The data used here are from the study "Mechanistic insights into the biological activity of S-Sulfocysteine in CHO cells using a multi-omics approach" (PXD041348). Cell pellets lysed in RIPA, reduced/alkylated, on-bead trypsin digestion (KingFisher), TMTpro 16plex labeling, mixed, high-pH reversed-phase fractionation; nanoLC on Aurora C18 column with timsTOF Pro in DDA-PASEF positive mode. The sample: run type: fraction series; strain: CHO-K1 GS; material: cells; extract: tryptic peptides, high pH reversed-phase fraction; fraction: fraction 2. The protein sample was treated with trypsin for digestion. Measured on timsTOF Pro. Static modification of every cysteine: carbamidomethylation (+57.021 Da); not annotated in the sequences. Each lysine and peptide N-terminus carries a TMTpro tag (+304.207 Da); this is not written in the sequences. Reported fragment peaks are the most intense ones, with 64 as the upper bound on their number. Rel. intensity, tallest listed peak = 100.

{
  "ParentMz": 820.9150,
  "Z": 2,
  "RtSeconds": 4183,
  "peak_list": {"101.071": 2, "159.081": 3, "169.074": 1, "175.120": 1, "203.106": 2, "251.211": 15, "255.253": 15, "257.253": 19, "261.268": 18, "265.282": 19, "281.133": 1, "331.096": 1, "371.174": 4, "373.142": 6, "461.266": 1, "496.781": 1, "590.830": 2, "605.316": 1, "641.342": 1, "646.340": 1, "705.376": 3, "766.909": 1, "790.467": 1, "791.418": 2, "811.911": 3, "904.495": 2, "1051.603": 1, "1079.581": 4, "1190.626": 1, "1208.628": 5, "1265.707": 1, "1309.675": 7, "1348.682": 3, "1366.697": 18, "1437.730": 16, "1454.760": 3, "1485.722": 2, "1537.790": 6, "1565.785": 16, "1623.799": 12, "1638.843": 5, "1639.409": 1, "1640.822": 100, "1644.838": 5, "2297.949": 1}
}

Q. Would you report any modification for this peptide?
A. The answer is no.

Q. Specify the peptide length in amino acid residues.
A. 13 residues in total.

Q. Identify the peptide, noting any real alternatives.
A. RLSEMASETGAQG
Estimated confidence: 99%

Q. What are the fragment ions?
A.
ion	m/z
b4+	790.47
b6++ +MA	496.78
b7+ +S	1079.58
b8+ +E	1208.63
b9+ +T	1309.68
b10+ +G	1366.70
b11+ +A	1437.73
b12+ +Q	1565.79
b5-NH3+	904.50
b8-H2O+	1190.63
b9-H2O++	646.34
b10-H2O+	1348.68
a12+	1537.79
prec-H2O++	811.91
prec+	1640.82
Imm-Q	101.07

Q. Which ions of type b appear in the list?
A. b4, b6, b7, b8, b9, b10, b11 and b12.

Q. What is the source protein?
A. [F-actin]-monooxygenase MICAL1 (Mical1, A0A9J7JDS3), residues 1042 to 1054; number of other genes with the same peptide: 1.

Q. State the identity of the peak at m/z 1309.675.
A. m/z 1309.675 is assigned as b9+, that is, the first 9 residues (RLSEMASET), charge 1+.

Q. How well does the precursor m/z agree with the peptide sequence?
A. The theoretical m/z is 820.9153, which gives an error of -0.4 ppm.